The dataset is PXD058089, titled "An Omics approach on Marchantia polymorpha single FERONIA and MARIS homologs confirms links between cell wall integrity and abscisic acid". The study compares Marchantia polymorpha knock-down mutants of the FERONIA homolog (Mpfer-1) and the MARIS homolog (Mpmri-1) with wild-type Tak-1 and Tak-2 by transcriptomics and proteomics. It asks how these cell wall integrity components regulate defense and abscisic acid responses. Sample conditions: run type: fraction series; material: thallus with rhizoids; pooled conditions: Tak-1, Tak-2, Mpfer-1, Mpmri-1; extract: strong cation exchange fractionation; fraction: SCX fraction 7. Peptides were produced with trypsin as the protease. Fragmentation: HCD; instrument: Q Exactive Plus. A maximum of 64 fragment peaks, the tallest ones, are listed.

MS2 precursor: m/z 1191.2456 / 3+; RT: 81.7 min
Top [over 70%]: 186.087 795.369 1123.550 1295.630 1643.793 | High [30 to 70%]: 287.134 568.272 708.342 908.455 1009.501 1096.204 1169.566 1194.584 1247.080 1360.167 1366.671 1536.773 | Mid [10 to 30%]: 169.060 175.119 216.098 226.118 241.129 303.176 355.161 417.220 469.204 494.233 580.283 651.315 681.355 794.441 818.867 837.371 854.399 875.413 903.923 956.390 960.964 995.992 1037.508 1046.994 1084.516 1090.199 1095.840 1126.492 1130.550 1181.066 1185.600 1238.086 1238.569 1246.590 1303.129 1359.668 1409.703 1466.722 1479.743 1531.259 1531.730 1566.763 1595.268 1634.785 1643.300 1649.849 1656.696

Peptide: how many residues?
It has 35 residues.

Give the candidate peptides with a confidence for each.
ANTPGAENVIISTHC[Carbamidomethyl]QNDLGLATANTLSGAYNGAR (near certain)

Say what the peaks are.
b2-NH3 = 169.060, y1 = 175.119, b2 = 186.087, int(NT) = 216.098, int(PGA) = 226.118, b3 = 287.134, y3 = 303.176, int(PGAE) = 355.161, y4 = 417.220, int(PGAEN) = 469.204, b6-H2O = 494.233, int(PGAENV) = 568.272, y5 = 580.283, y6 = 651.315, y7 = 708.342, y8 = 795.369, b9-NH3 = 837.371, b9 = 854.399, y9 = 908.455, y10 = 1009.501, b20^2 = 1046.994, y11 = 1123.550, b22-NH3^2 = 1130.550, b23-NH3^2 = 1181.066, y12 = 1194.584, y24-NH3^2 = 1238.086, y24^2 = 1246.590, y13 = 1295.630, y25^2 = 1303.129, y26^2 = 1359.668, y26^2 isotope = 1360.167, y14 = 1366.671, y15 = 1479.743, y16 = 1536.773, y32-NH3^2 = 1634.785, y32^2 = 1643.300, y32^2 isotope = 1643.793, y17 = 1649.849

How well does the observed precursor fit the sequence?
The error is +0.8 ppm, given a calculated m/z of 1191.2447.